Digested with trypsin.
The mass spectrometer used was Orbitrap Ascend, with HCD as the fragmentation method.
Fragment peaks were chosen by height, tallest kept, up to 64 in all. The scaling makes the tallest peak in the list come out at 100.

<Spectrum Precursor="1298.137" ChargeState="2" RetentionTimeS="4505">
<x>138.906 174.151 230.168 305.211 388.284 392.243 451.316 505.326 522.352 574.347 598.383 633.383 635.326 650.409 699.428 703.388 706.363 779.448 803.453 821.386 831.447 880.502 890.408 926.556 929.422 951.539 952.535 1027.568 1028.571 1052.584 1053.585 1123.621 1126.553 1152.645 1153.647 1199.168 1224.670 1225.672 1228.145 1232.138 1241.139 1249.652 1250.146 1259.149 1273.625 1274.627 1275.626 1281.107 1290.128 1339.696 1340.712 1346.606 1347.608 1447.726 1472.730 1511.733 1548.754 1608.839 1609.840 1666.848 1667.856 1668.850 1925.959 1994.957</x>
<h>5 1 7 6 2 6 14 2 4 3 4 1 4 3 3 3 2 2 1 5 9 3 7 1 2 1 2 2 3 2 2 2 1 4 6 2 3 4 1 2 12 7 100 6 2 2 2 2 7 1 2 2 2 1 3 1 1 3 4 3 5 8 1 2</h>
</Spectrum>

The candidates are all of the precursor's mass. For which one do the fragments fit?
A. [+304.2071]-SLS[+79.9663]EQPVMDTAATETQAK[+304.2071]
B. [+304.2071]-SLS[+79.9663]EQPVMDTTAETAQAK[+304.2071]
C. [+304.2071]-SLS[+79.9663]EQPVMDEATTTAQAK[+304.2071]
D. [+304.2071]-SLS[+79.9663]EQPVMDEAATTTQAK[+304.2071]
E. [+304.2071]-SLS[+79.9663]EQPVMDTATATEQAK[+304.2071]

E

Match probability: 0.99
Matched peaks:
m/z 305.211: tag ion
m/z 392.243: b1
m/z 451.316: y1
m/z 505.326: b2
m/z 522.352: y2
m/z 574.347: b3-H3PO4
m/z 633.383: y3-NH3
m/z 650.409: y3
m/z 703.388: b4-H3PO4
m/z 779.448: y4
m/z 831.447: b5-H3PO4
m/z 880.502: y5
m/z 929.422: b5
m/z 951.539: y6
m/z 1027.568: b7-H3PO4
m/z 1028.571: b7-H3PO4 13C
m/z 1052.584: y7
m/z 1053.585: y7 13C
m/z 1123.621: y8
m/z 1224.670: y9
m/z 1225.672: y9 13C
m/z 1273.625: b9-H3PO4
m/z 1274.627: b9-H3PO4 13C
m/z 1275.626: b9-H3PO4 13C2
m/z 1339.696: y10
m/z 1666.848: y13
m/z 1667.856: y13 13C
m/z 1668.850: y13 13C2